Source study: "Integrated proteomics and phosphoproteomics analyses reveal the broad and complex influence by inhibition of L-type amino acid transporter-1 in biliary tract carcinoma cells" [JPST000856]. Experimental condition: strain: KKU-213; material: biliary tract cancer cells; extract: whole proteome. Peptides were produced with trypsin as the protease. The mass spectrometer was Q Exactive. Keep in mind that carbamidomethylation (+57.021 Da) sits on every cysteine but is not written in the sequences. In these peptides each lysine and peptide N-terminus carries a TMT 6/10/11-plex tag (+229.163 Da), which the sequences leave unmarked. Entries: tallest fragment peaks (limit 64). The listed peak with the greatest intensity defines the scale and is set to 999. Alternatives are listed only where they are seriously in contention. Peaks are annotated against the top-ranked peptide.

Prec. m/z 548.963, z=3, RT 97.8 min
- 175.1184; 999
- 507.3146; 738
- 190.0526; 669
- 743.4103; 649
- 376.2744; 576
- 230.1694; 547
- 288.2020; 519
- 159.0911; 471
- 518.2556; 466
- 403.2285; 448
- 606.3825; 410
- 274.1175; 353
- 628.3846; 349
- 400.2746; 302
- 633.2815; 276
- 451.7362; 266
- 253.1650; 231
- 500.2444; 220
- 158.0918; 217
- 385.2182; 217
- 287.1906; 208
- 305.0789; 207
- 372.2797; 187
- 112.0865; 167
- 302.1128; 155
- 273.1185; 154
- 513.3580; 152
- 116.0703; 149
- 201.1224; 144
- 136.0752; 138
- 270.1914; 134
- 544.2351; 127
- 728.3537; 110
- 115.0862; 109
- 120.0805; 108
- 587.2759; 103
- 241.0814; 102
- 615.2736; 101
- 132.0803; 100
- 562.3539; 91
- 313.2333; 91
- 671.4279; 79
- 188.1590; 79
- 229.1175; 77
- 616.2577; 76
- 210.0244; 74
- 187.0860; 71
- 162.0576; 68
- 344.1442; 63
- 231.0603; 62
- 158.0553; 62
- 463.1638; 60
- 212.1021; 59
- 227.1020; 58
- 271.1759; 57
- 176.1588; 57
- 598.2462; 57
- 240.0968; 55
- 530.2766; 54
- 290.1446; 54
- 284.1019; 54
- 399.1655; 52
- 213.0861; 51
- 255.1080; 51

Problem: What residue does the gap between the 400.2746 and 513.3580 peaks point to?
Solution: The spacing comes out at 113.0834. That corresponds to leucine or isoleucine (L/I), residue mass 113.0841.

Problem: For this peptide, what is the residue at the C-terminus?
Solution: Arginine, symbol R.

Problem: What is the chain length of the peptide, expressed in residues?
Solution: Peptide length = 12 residues.

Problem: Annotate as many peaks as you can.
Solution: 175.1184 [y1+ +R], 290.1446 [y2+ +D], 403.2285 [y3+ +L], 518.2556 [y4+ +D], 633.2815 [y5+ +N(deam)], 451.7362 [y7++ +LR], 287.1906 [b1+ +G], 400.2746 [b2+ +L], 513.3580 [b3+ +L], 628.3846 [b4+ +D], 743.4103 [b5+ +D], 158.0918 [y1-NH3+], 273.1185 [y2-NH3+], 385.2182 [y3-H2O+], 500.2444 [y4-H2O+], 615.2736 [y5-H2O+], 616.2577 [y5-NH3+], 372.2797 [a2+], 201.1224 [int. LD-CO], 229.1175 [int. LD], 231.0603 [int. DD], 270.1914 [int. LR], 344.1442 [int. LDD], 112.0865 [imm(R-NH3)], 230.1694 [cleaved tag]

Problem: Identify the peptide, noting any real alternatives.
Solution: GLLDDLRN(deam)DLDR [99%]

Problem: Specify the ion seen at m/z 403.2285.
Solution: Peak at m/z 403.2285, assigned y3+: the last 3 residues (LDR), charge 1+.

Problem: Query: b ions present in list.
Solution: b1, b2, b3, b4 and b5.